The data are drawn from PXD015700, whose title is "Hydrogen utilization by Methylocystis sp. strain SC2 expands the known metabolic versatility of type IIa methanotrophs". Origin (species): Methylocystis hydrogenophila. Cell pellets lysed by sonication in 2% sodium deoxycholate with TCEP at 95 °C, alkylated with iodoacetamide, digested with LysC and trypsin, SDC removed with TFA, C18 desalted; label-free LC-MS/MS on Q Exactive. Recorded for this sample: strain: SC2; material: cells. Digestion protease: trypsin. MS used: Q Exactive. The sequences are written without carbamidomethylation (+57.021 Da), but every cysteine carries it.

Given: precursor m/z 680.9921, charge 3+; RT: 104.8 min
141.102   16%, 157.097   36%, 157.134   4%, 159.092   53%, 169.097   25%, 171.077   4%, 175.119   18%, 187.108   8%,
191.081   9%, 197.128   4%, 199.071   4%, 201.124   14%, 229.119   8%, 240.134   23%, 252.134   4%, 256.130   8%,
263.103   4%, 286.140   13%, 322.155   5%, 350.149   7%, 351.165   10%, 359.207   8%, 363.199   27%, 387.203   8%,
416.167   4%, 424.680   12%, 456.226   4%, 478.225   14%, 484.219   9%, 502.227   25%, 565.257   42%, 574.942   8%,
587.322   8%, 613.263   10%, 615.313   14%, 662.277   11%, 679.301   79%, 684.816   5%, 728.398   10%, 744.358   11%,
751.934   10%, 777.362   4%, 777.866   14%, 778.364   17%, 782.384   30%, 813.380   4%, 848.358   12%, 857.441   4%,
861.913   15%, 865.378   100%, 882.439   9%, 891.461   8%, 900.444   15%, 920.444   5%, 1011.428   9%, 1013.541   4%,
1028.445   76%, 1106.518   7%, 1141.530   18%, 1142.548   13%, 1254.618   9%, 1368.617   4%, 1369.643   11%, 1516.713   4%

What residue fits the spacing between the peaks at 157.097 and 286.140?
Peak-to-peak difference 129.043; matches glutamate (E), residue mass 129.043.

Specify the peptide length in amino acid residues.
18 amino acid residues.

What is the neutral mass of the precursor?
2039.954 Da, the result of (m/z minus 1.00728) times 3.

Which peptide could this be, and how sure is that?
GVEPAAFDLLYWNSDSTR
Estimated confidence: 99%

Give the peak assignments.
141.102 (int. PA-CO) | 157.097 (b2) | 159.092 (immonium W) | 169.097 (int. PA) | 175.119 (y1) | 201.124 (int. VE-CO) | 229.119 (int. VE) | 240.134 (int. PAA) | 263.103 (int. FD) | 286.140 (b3) | 322.155 (int. YW-CO) | 350.149 (int. YW) | 363.199 (y3) | 387.203 (int. PAAF) | 424.680 (y7-NH3^2+) | 478.225 (y4) | 502.227 (int. PAAFD) | 565.257 (y5) | 615.313 (int. PAAFDL) | 662.277 (y6-NH3) | 679.301 (y6) | 848.358 (y7-NH3) | 865.378 (y7) | 882.439 (b9-H2O) | 900.444 (b9) | 1011.428 (y8-NH3) | 1013.541 (b10) | 1028.445 (y8) | 1141.530 (y9) | 1254.618 (y10) | 1369.643 (y11) | 1516.713 (y12)

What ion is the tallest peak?
m/z 865.378 is assigned as y7, that is, the last 7 residues (WNSDSTR), charge 1+.

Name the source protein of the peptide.
Class I poly(R)-hydroxyalkanoic acid synthase (LMG27198_09990, A0A9W6GRZ2, Methylocystis echinoides), residues 526 to 543; number of other genes with the same peptide: 1.

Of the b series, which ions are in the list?
b2, b3, b9 and b10.